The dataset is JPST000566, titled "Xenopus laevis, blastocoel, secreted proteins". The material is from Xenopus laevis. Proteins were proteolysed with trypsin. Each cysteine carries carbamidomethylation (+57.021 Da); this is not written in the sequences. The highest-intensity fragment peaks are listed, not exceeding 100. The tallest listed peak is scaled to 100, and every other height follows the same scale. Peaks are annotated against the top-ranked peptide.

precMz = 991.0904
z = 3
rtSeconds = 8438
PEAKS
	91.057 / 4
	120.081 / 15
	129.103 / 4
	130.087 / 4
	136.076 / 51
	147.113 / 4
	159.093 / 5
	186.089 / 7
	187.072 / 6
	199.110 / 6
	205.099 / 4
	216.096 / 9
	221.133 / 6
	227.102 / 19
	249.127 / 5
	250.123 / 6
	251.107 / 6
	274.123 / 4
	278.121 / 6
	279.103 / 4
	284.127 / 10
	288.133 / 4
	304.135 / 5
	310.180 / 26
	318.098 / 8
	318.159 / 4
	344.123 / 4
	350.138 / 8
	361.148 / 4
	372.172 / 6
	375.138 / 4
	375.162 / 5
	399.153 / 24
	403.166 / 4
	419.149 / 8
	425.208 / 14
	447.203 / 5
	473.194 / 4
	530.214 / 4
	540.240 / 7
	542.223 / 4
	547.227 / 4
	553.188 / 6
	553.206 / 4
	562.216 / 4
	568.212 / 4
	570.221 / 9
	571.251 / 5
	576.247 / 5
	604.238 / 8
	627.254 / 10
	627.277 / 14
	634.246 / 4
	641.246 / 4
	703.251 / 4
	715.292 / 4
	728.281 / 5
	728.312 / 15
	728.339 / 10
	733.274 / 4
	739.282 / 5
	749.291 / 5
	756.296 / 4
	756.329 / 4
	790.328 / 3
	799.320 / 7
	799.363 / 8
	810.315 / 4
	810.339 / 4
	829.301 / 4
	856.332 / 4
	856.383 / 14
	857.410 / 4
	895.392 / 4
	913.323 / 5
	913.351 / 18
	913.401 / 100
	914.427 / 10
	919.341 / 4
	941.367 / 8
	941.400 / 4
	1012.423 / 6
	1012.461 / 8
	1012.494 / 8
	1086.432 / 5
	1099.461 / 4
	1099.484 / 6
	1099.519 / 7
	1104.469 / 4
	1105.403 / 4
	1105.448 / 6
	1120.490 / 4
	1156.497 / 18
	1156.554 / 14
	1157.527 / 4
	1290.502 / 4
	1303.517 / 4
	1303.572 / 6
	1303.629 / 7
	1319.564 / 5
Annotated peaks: immonium F (120.081), y1-H2O (129.103), y1-NH3 (130.087), immonium Y (136.076), y1 (147.113), immonium W (159.093), internal AN (186.089), b2 (187.072), internal PE-CO (199.110), internal FG (205.099), internal NT (216.096), internal TF-CO (221.133), internal PE (227.102), internal TF (249.127), internal DY-CO (251.107), internal DY (279.103), internal PEG (284.127), y2 (310.180), internal SDD (318.098), internal GDGN (344.123), b3 (350.138), internal NWA (372.172), internal PEGD (399.153), y3 (425.208), b4 (447.203), y4 (540.240), internal PEGDGN (570.221), b5 (576.247), y5 (627.254), y6 (728.312), y7 (799.363), y8 (856.383), y9-H2O (895.392), y9 (913.401), b9 (919.341), y10 (1012.461), y11 (1099.484), b10 (1105.403), y12 (1156.497), b12 (1290.502), y13 (1303.572)
Potential peptides:
1) ADYPEGDGNWANYNTFGSVGGATSDDYK - 0.99
Modifications: none
Elemental formula: C129H175N33O49
Precursor error: +9.3 ppm
Matched intensity: 60%
Neutral mass: 2970.249 Da
Residues the ladder does not order: A1-D2, G6-N9, A11-N12, Y13-T15